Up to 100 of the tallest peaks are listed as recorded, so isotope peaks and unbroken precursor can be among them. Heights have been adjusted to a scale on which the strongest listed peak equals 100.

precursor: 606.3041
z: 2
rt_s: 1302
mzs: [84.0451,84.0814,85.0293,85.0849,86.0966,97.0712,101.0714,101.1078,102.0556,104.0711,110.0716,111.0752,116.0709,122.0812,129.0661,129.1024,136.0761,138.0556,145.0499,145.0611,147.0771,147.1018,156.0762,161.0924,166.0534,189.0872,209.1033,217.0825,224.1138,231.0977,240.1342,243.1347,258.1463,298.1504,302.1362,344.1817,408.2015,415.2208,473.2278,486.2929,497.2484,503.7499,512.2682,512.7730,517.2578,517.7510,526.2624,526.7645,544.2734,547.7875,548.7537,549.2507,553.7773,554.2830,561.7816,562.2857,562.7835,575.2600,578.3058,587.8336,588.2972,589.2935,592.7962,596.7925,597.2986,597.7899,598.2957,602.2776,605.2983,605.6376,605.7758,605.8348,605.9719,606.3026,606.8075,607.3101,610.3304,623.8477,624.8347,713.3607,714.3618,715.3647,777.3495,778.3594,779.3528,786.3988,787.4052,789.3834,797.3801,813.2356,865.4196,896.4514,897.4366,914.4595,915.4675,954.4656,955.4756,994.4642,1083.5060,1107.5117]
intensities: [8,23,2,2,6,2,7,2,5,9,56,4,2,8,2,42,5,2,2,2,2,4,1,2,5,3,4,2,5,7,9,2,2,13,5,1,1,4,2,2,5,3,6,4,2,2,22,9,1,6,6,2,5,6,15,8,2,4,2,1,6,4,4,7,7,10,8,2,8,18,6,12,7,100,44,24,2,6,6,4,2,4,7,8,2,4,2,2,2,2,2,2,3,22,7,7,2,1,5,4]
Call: KESQELAQHAA (confident, 99%)
PTMs: none; Elemental formula: C50H82N16O19; Theoretical neutral mass: 1210.5942 Da; Intensity explained: 63%; Backbone bonds with an ion: 8 of 10; Protein match: N-acetylneuraminate lyase (NPL, Q9BXD5); Taxon: Homo sapiens; Neutral mass: 1210.594 Da
Ion assignments: 84.0451 [imm(E-H2O)], 84.0814 [imm(K-NH3)], 85.0849 [imm(K-NH3) 13C], 86.0966 [imm(L/I)], 101.0714 [imm(Q)], 101.1078 [a1], 102.0556 [imm(E)], 110.0716 [imm(H)], 111.0752 [imm(H) 13C], 161.0924 [y2], 189.0872 [int(ES-CO)], 209.1033 [int(HA)], 217.0825 [int(ES)], 240.1342 [b2-H2O], 243.1347 [int(EL)], 258.1463 [b2], 298.1504 [y3], 408.2015 [y4-H2O], 497.2484 [y5], 517.2578 [b9-H2O++], 517.7510 [b9-NH3++], 526.2624 [b9++], 526.7645 [b9++ 13C], 561.7816 [b10++], 562.2857 [b10++ 13C], 562.7835 [b10++ 13C2], 597.2986 [precursor-H2O++], 597.7899 [precursor-NH3++], 598.2957 [precursor-NH3++ 13C], 602.2776 [b5], 606.3026 [precursor++], 606.8075 [precursor++ 13C], 607.3101 [precursor++ 13C2], 610.3304 [y6], 715.3647 [b6], 786.3988 [b7], 787.4052 [b7 13C], 896.4514 [b8-H2O], 897.4366 [b8-NH3], 914.4595 [b8], 915.4675 [b8 13C], 954.4656 [y9], 955.4756 [y9 13C], 1083.5060 [y10]

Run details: The sample analysed here came from Homo sapiens. Experimental condition: strain: HMy2.C1R transfected with HLA-B*40:02; material: B lymphoblastoid cells; extract: HLA class I-bound peptides (W6/32 immunoaffinity, acid elution). These are peptides measured without any protease digest. Precursors were fragmented using HCD; instrument: Q Exactive.